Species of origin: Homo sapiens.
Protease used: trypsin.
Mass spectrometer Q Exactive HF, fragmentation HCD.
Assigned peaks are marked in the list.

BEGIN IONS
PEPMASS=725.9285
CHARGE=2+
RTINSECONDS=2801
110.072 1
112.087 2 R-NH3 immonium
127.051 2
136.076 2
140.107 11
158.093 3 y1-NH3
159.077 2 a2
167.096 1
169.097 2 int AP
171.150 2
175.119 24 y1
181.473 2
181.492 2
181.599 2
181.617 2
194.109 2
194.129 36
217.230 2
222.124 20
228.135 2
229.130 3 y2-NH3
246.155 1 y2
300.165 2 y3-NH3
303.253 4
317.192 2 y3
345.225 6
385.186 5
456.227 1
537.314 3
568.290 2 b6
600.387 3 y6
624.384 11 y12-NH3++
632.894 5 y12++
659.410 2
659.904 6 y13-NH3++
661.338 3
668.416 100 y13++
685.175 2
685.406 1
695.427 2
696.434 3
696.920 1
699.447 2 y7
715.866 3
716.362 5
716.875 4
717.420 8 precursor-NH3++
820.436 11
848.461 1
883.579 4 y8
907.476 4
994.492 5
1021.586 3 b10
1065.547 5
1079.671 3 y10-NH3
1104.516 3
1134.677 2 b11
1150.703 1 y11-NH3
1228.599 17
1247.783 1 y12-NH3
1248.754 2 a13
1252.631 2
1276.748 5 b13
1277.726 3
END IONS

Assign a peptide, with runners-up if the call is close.
DAPAGRK[Propionyl]VGLIAAR
Reliability: fairly high, 90%
Also possible: none